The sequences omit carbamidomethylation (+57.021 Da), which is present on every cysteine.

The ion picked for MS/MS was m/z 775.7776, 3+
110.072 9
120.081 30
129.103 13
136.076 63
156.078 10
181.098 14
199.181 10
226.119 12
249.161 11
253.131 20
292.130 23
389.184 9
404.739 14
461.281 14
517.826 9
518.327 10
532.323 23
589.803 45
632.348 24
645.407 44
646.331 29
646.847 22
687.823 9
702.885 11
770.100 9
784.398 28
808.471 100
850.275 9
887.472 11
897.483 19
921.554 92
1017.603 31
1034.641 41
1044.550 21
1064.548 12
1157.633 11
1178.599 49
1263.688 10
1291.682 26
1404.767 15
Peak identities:
mz,ion
532.323,y4+
645.407,y5+
808.471,y6+
404.739,y6++
921.554,y7+
461.281,y7++
1034.641,y8+
517.826,y8++
1017.603,y17++
292.130,b2+
1064.548,b9+
1178.599,b10+
589.803,b10++
1291.682,b11+
1404.767,b12+
702.885,b12++
129.103,y1-H2O+
1263.688,a11+
770.100,p-NH3+++
120.081,F immonium
136.076,Y immonium
518.327,y8++ isotope
Leading candidate: YQDAIRVFANILLYIQRTK (confidence 0.90)
PTMs: none; Molecular formula: C108H173N29O28; Explained intensity: 71%; Organism: Homo sapiens; Neutral mass: 2324.311 Da

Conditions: The sample analysed here came from Homo sapiens. Peptides were produced with trypsin as the protease. Dissociation method: HCD.